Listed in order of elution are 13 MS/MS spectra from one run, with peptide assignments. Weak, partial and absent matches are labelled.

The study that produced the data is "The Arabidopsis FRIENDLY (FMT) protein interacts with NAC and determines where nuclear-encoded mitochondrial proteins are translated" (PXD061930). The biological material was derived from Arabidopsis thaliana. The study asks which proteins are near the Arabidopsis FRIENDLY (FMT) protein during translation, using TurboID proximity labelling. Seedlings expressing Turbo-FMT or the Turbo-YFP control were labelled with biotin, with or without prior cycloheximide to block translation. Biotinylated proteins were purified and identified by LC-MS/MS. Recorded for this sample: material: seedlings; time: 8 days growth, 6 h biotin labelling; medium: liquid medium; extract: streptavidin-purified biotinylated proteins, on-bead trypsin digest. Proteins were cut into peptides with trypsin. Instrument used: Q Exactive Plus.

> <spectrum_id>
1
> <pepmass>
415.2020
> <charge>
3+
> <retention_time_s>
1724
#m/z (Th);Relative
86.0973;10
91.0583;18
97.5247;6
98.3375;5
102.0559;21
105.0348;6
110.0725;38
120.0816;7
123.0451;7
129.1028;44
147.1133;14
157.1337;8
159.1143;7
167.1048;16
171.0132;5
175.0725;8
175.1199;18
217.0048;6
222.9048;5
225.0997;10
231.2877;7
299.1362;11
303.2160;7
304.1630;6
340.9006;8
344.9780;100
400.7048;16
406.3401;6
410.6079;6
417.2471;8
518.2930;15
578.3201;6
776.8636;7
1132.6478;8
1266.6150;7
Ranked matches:
* HSEKDETLER [fairly high]
PTMs: none
Peak annotations: imm L/I at 86.0973; imm E at 102.0559; imm H at 110.0725; y1 at 175.1199; b2 at 225.0997; b5^2 at 299.1362; y2 at 304.1630; y3 at 417.2471; y4 at 518.2930

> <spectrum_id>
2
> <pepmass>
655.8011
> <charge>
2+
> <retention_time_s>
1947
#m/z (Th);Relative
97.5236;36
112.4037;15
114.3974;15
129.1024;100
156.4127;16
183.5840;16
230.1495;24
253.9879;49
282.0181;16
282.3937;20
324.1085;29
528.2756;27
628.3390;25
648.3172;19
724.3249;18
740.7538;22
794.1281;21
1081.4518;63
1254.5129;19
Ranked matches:
* TKDGNAGEEFSR [low]
Peak annotations: b2 at 230.1495; y6 at 724.3249; y10 at 1081.4518

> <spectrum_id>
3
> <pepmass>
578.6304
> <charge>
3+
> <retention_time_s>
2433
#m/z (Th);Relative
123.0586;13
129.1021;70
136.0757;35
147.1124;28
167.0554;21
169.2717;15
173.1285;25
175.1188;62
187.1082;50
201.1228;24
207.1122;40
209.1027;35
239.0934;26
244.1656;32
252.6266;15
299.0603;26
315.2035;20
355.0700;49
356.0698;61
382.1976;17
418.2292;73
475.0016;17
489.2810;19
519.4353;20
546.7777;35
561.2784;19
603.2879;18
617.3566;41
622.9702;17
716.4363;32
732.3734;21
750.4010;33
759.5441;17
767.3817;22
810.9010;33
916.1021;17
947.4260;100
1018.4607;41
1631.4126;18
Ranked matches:
* AYNRPSEEAVAKPSSK [fairly high]
PTMs: none
Peak annotations: y1-18 at 129.1021; imm Y at 136.0757; y1 at 147.1124; a2 at 207.1122; y4 at 418.2292; y6 at 617.3566; y7 at 716.4363; y14^2 at 750.4010; b8 at 947.4260; b9 at 1018.4607

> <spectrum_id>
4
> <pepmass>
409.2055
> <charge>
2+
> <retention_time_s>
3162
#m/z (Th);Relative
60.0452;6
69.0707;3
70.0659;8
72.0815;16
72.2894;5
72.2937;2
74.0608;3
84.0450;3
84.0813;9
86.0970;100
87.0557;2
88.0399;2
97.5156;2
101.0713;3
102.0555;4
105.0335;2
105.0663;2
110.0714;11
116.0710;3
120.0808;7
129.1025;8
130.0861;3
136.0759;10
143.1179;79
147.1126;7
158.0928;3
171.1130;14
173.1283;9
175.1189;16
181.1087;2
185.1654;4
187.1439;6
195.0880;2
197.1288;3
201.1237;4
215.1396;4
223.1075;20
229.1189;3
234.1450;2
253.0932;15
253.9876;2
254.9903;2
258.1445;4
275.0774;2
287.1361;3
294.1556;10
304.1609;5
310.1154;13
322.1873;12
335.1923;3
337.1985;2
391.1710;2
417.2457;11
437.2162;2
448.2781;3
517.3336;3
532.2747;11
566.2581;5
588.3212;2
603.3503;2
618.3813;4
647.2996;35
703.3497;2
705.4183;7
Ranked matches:
* GLDDIER [fairly high]
PTMs: none
Peak annotations: imm E-18 at 84.0450; imm L/I at 86.0970; imm D at 88.0399; imm E at 102.0555; a2 at 143.1179; y1-17 at 158.0928; b2 at 171.1130; y1 at 175.1189; int LD-28 at 201.1237; int LD at 229.1189; a3 at 258.1445; y2-17 at 287.1361; y2 at 304.1609; y3 at 417.2457; y4 at 532.2747; y5 at 647.2996

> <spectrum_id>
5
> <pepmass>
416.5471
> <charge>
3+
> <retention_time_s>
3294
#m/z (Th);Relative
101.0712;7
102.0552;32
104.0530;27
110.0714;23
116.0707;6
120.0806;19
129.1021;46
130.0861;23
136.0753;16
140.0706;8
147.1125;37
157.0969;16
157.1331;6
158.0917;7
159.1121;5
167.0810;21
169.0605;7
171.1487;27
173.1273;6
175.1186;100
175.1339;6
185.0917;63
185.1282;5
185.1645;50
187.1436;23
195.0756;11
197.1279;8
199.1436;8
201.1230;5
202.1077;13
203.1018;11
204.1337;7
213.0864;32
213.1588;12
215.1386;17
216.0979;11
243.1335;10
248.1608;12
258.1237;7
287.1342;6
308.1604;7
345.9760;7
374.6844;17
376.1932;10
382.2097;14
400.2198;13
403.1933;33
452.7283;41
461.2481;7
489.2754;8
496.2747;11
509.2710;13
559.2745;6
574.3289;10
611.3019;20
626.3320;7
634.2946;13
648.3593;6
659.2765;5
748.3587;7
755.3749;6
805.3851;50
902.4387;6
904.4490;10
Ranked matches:
* ETLEDPQFLR [very low]
Peak annotations: imm Q at 101.0712; a1 at 102.0552; imm F at 120.0806; y1-17 at 158.0917; y1 at 175.1186; a2 at 203.1018; b2-18 at 213.0864; y7^2 at 452.7283; y8^2 at 509.2710; y7 at 904.4490

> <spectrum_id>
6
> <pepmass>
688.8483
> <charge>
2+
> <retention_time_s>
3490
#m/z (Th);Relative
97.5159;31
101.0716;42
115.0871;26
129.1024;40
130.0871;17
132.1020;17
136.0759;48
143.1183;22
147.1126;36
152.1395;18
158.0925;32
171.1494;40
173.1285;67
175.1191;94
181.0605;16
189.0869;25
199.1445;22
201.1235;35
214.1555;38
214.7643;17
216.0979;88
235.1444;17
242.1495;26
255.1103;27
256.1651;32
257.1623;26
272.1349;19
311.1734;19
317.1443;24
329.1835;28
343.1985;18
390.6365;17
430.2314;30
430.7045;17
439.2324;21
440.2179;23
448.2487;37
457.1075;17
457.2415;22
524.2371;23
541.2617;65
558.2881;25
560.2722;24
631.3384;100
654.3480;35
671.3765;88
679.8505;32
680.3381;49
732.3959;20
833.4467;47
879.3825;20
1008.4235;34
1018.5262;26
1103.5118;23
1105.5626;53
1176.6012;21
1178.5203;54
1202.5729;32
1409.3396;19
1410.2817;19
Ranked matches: unassigned

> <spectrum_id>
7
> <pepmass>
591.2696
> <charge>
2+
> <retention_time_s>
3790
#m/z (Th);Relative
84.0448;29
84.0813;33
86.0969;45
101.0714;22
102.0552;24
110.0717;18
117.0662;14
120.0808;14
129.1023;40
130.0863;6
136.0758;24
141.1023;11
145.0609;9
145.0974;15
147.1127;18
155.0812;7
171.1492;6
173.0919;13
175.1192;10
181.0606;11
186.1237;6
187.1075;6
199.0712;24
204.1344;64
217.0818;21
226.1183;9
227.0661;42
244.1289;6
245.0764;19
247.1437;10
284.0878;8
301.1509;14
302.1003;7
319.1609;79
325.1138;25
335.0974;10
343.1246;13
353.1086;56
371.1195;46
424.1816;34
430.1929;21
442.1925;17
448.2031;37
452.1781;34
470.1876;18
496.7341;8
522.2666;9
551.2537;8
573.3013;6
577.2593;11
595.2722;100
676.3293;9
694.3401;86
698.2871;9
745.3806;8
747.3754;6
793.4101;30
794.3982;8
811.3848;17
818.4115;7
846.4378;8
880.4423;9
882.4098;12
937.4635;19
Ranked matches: unknown

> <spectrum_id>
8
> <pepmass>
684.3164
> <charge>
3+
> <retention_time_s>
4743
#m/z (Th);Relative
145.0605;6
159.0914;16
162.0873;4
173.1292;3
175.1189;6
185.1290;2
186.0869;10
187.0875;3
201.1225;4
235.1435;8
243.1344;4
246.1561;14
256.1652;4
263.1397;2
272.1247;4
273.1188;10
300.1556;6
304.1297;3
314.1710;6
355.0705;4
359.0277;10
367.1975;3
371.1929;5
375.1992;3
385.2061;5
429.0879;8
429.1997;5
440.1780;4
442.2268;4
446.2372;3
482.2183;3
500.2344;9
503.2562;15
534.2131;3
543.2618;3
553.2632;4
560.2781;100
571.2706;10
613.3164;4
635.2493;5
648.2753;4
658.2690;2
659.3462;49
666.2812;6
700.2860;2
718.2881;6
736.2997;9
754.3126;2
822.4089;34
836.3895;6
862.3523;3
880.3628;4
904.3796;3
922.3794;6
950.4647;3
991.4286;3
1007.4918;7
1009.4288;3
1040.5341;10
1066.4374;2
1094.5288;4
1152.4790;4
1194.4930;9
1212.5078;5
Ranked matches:
* ANEMYKFM[Oxidation]TPYVSSNPR [very low]
* ANEM[Oxidation]YKFMTPYVSSNPR [very low]
Peak annotations, assuming the first: y1 at 175.1189; b2 at 186.0869; int YV-28 at 235.1435; int YV at 263.1397; y5 at 560.2781; y6 at 659.3462; y7 at 822.4089; b10-17 at 1212.5078

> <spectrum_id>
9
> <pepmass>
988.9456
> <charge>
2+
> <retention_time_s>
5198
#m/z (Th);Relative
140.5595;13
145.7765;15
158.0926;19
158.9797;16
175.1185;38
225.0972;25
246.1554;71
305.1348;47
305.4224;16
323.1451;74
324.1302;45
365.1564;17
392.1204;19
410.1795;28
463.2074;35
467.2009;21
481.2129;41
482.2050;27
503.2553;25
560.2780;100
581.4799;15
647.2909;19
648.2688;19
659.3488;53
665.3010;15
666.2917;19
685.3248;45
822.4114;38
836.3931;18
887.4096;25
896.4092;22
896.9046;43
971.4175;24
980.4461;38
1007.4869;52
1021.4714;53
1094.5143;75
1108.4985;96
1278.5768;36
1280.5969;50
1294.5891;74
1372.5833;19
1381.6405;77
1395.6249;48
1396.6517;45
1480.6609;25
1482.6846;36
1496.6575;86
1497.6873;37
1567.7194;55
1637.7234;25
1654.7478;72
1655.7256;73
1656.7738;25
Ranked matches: not identified

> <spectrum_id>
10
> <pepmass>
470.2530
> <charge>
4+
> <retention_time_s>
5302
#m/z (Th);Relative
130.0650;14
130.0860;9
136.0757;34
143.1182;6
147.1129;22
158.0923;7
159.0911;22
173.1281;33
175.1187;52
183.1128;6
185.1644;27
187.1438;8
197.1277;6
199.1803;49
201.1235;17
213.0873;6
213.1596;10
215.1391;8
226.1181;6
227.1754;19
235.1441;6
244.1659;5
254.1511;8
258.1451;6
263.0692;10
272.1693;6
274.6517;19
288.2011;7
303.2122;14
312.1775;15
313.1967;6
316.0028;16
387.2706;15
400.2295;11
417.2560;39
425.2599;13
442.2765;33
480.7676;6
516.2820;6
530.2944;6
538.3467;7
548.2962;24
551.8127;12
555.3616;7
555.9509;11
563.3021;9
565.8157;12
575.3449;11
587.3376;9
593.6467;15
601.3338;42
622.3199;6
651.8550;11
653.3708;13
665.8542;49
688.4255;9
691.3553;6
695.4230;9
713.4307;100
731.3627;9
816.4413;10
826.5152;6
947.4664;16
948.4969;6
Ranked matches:
* LLYTGSSNSEIRVWPR [low]
Peak annotations: imm Y at 136.0757; y1-17 at 158.0923; imm W at 159.0911; y1 at 175.1187; a2 at 199.1803; b2 at 227.1754; y2 at 272.1693; b5-18 at 530.2944; y10^2 at 622.3199; y11^2 at 665.8542; y5 at 713.4307; y6 at 826.5152

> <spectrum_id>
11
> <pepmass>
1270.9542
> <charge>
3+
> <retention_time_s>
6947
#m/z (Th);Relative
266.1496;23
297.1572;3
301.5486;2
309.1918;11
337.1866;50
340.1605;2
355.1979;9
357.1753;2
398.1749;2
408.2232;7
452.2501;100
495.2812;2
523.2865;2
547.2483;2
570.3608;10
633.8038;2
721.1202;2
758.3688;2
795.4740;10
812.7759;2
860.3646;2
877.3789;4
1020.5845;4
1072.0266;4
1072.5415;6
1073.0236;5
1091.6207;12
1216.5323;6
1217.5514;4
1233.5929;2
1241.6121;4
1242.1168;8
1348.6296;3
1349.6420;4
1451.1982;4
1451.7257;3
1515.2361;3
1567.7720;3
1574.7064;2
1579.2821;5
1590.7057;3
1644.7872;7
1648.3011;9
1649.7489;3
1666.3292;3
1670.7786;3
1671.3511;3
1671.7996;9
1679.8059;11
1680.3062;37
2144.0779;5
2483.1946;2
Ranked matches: no confident match

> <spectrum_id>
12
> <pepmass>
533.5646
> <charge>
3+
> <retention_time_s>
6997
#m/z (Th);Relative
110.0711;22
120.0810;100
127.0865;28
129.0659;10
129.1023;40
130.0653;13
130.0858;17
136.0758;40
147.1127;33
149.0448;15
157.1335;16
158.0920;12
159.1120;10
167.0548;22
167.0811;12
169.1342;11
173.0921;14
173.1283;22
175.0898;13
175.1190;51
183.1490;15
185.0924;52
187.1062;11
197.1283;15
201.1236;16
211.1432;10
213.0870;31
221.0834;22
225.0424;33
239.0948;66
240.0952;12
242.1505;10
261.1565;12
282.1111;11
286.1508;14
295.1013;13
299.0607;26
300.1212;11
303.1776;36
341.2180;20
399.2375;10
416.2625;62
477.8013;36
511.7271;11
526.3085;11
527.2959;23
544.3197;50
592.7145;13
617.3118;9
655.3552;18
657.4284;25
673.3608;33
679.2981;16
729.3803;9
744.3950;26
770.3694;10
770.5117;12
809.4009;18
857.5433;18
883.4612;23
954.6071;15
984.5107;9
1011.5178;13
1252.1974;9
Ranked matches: no confident match

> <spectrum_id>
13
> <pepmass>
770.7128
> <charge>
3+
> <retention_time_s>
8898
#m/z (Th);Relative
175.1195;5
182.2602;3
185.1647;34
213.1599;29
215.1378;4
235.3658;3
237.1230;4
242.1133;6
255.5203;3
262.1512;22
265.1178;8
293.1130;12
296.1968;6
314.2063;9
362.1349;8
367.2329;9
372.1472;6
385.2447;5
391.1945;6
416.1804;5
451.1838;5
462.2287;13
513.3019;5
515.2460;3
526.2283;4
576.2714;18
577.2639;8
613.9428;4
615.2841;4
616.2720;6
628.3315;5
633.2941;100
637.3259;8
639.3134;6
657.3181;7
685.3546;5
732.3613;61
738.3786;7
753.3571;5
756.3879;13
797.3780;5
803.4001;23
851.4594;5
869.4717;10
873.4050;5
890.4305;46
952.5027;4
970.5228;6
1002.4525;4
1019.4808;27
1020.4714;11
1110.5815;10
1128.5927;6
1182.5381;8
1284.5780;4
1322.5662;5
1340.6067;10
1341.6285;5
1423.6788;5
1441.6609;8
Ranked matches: no confident match